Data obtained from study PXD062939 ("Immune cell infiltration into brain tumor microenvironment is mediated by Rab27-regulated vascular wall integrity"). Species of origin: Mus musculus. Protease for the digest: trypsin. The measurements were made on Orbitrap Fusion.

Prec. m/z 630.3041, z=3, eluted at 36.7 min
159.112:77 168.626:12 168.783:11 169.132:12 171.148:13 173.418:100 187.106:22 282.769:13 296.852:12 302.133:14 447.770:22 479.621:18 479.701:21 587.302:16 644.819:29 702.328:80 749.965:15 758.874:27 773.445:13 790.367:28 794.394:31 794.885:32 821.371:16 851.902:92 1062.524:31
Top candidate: SVDALDDINRPGSTESGR (probable, 90%)
PTMs: none
Elemental formula: C75H125N25O32
Mass error: -0.9 ppm
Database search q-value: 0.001
Protein's organism: Mus musculus
Precursor neutral mass: 1887.890 Da
Order taken from the database: S1-V2, I8-R10, P11-R18
What each peak is: a2 (159.112), b2 (187.106), b3 (302.133), y11^2 (587.302), y12^2 (644.819), y13^2 (702.328), y14^2 (758.874), y8 (790.367), y15^2 (794.394), y16^2 (851.902)